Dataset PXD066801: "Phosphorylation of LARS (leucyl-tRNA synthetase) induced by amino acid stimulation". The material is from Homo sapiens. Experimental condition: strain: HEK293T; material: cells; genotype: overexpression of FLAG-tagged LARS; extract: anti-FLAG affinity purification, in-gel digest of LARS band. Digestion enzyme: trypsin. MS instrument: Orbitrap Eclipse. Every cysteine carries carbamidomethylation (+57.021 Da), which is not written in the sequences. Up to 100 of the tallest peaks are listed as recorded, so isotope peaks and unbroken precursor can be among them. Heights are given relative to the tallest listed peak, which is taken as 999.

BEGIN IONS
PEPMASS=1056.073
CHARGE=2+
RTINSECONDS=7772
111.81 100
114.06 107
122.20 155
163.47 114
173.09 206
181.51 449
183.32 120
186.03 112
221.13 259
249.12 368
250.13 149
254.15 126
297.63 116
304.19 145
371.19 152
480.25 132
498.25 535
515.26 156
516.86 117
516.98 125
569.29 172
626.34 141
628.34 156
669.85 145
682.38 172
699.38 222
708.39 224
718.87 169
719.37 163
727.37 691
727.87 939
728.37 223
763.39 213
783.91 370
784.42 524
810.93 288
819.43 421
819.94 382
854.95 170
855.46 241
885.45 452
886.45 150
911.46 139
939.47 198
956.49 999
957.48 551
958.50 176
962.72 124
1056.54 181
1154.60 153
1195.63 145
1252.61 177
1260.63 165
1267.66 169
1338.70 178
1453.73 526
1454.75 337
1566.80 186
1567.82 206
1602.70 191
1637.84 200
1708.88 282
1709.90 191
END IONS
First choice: LHTYLAGEAPTLADLAAVTAL (firm)
Modifications: none; Chemical formula: C96H155N23O30; Calculated mass: 2110.1310 Da; Explained intensity: 56%; Bond coverage: 13 of 20; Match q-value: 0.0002; Organism: Homo sapiens
Annotation:
- 304.19: y3
- 515.26: b4
- 628.34: b5
- 699.38: b6
- 885.45: b8
- 956.49: b9
- 1154.60: b11
- 1267.66: b12
- 1338.70: b13
- 669.85: b13++
- 1453.73: b14
- 727.37: b14++
- 1566.80: b15
- 783.91: b15++
- 1637.84: b16
- 819.43: b16++
- 1708.88: b17
- 854.95: b17++
- 173.09: int(TA)
- 371.19: int(LAGE)
- 498.25: int(PTLAD)
- 727.87: b14++ isotope
- 728.37: b14++ 2nd isotope
- 784.42: b15++ isotope
- 886.45: b8 isotope
- 957.48: b9 isotope